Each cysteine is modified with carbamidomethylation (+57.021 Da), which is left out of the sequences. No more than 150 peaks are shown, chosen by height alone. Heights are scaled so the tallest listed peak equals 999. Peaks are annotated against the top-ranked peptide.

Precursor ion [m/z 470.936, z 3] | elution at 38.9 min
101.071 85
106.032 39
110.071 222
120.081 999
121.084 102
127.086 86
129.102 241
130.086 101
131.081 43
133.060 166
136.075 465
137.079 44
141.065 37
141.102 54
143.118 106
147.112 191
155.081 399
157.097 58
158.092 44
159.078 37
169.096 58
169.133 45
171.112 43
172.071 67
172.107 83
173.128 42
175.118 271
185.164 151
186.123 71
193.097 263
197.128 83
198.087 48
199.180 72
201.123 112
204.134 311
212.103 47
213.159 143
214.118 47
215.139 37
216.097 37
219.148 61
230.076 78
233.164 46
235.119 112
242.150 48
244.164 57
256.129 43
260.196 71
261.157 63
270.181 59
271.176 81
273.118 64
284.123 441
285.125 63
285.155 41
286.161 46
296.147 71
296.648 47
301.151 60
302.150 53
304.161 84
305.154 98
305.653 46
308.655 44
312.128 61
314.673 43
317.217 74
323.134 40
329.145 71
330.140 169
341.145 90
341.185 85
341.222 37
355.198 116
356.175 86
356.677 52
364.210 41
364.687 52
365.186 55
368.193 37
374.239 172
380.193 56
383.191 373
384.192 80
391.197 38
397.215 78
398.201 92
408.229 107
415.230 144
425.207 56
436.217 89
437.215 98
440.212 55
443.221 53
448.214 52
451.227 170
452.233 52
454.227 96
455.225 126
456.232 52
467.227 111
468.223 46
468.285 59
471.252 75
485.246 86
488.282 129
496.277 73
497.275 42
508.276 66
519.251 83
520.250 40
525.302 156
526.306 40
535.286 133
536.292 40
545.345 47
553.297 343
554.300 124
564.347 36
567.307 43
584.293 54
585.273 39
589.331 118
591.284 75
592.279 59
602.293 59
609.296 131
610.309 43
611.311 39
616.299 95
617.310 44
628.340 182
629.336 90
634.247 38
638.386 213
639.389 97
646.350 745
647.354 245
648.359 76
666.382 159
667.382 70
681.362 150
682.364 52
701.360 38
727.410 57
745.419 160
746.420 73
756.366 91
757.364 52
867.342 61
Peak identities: a_2 (127.086), y_1-H2O (129.102), y_1-NH3 (130.086), y_1 (147.112), b_2 (155.081), y_2-H2O (186.123), y_2 (204.134), a_3 (256.129), internal VLG (270.181), internal GTN (273.118), b_3 (284.123), b_3 M+1 (285.125), internal NGI (285.155), y_6-H2O++ (286.161), y_7-H2O++ (314.673), y_3 (317.217), internal GTNG (330.140), a_4 (355.198), y_8-H2O++ (364.210), y_4 (374.239), b_4 (383.191), b_4 M+1 (384.192), y_5 (488.282), b_5 (496.277), a_6 (525.302), a_6 M+1 (526.306), b_6-H2O (535.286), b_6-H2O M+1 (536.292), b_6 (553.297), b_6 M+1 (554.300), y_12++ (564.347), y_6 (589.331), y_7-H2O (628.340), a_7 (638.386), a_7 M+1 (639.389), y_7 (646.350), y_7 M+1 (647.354), y_7 M+2 (648.359), b_7 (666.382), b_7 M+1 (667.382), y_8-H2O (727.410), y_8 (745.419), y_8 M+1 (746.420)
Sequence: PGEVLGLVGTNGIGK, 99%
Modified residues: none
Calculated monoisotopic mass: 1409.7878 Da
Precursor neutral mass: 1409.786 Da
Order not shown by the fragments: P1-G2

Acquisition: The sample was taken from Homo sapiens. The sample: run type: fraction series; strain: HCCLM3; material: cells; health: hepatocellular carcinoma; method: Q Exactive, data-dependent LC-MS/MS. Fragment ions were generated by HCD.